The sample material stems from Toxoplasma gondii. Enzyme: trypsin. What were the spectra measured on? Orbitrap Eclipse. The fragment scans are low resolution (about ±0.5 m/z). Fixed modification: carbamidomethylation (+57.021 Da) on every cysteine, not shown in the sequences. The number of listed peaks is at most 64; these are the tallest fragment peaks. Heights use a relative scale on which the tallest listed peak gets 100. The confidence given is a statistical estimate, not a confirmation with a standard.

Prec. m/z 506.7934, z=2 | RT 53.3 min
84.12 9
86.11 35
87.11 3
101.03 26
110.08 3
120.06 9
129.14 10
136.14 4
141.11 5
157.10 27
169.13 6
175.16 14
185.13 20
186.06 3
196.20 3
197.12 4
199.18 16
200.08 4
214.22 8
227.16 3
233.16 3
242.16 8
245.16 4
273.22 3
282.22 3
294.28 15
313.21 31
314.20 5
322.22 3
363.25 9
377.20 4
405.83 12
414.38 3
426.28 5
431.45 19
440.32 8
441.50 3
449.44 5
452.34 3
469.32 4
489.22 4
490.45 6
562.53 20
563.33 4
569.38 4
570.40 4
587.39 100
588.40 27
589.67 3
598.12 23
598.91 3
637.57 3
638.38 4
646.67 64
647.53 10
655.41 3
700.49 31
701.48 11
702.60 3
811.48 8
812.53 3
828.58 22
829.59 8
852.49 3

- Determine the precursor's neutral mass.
  Computed: 1011.572 Da. Method: (m/z − 1.00728) × 2.

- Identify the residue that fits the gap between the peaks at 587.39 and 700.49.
  Delta = 113.10; match: leucine or isoleucine (L/I) (residue mass 113.08).

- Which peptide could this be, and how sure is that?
  1) ALQLPLSDR (prob. 99%)

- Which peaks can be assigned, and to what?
  Imm-L/I 86.11
a2+ or y1-H2O+ 157.10
y1+ 175.16
b2+ 185.13
y2-NH3+ 273.22
y5++ 294.28
b3+ 313.21
y3+ 377.20
y7-H2O++ 405.83
b4+ 426.28
y4+ 490.45
y5-H2O+ 569.38
y5+ 587.39
y5+ isotope 588.40
y6+ 700.49
y6+ isotope 701.48
y7-NH3+ 811.48
y7-NH3+ isotope 812.53
y7+ 828.58
y7+ isotope 829.59

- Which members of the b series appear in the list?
  b2, b3 and b4.